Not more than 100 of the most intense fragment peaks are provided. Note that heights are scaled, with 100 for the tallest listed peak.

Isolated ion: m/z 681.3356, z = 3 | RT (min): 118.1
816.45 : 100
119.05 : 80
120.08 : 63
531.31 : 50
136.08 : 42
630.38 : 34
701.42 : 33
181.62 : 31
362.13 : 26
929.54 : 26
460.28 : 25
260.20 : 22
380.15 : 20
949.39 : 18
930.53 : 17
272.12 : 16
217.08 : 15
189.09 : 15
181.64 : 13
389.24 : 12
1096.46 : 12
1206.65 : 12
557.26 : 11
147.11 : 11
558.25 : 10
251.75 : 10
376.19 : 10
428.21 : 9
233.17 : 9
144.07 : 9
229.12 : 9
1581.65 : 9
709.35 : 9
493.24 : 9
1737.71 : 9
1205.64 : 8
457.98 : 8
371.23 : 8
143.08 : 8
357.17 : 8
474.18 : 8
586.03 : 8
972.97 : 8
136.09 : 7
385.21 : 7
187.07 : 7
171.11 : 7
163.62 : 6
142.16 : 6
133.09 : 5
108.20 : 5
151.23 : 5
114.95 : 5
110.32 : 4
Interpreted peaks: 147.11 y1+ | 260.20 y2+ | 389.24 y3+ | 460.28 y4+ | 531.31 y5+ | 630.38 y6+ | 701.42 y7+ | 816.45 y8+ | 929.54 y9+ | 1205.64 y11+ | 217.08 b2+ | 380.15 b3+ | 493.24 b4+ | 371.23 y3-H2O+ | 362.13 b3-H2O+ | 949.39 b8-NH3+ | 1096.46 b9-NH3+ | 189.09 a2+ | 143.08 internal-AA | 171.11 internal-AV | 187.07 internal-DA | 229.12 internal-ID | 272.12 internal-AAE | 376.19 internal-FID | 385.21 internal-AAEL | 120.08 imm. F | 136.08 imm. Y | 1206.65 y11+ iso1
Sequence: DTYLNTEEFIDAVAAELK
Certainty: 99%
Elemental formula: C91H140N20O33
Calculated monoisotopic mass: 2040.9892 Da
Precursor mass error: -2.1 ppm
Bond coverage: 13 of 17
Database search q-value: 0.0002

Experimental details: This sample is of Arabidopsis thaliana origin. Conditions of this sample: genotype: DCS3 overexpression (HA tag); treatment: immunoprecipitation bait DCS3 (HA tag). Digest: trypsin. Precursors were fragmented using HCD; instrument: Orbitrap Fusion.